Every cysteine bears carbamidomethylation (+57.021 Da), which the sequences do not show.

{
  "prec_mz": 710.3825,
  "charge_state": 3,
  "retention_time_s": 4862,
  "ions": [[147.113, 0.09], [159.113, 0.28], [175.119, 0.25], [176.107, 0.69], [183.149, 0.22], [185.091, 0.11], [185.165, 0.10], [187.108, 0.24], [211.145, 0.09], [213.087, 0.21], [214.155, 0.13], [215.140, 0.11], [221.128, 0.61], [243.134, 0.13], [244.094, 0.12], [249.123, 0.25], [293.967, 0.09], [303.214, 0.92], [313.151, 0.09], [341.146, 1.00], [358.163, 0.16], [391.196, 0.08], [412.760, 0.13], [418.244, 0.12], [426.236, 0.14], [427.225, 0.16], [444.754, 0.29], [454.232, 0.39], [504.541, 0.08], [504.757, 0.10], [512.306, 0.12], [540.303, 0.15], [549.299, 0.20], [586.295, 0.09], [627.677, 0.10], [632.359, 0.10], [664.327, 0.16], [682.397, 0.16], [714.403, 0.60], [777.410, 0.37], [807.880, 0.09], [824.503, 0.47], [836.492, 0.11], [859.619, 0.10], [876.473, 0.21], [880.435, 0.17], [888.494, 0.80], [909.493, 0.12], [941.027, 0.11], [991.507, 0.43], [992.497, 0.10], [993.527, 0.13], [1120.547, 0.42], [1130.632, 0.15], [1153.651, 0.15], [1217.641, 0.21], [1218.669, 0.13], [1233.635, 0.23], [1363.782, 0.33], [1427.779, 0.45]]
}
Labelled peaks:
| m/z | ion |
|---|---|
| 175.12 | y1 +R |
| 303.21 | y2 +K |
| 418.24 | y3 +D |
| 888.49 | y7 |
| 444.75 | y7²⁺ |
| 1130.63 | y9 +EL |
| 1217.64 | y10 +S |
| 1427.78 | y12 +PL |
| 714.40 | y12²⁺ |
| 941.03 | y16²⁺ |
| 627.68 | y16³⁺ |
| 249.12 | b2 +FT |
| 824.50 | y7-CH4SO |
| 1153.65 | y10-CH4SO |
| 682.40 | y12-CH4SO²⁺ |
| 221.13 | a2 |
| 341.15 | int PDQ |
| 454.23 | int PDQL |
| 540.30 | int PLSEL |
| 586.30 | int PM[Oxidation]LLD |
Best hit: FTPDQLPLSELPM[Oxidation]LLDKR
P(correct): 0.90
Modified residues: oxidation on M13 | Molecular formula: C96H157N23O29S | Error: +0.9 ppm | Matched intensity: 51% | Cleavages seen: 8 of 17 | Protein's organism: Aspergillus brasiliensis | Measured neutral mass: 2128.126 Da

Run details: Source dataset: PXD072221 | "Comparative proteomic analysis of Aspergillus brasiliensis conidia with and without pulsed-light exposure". Sample organism: Aspergillus brasiliensis CBS 101740. Recorded for this sample: strain: CBS 101740; material: conidia; treatment: untreated control; dose: 0 J/cm2. Digestion was done with trypsin. Acquired on Q Exactive HF.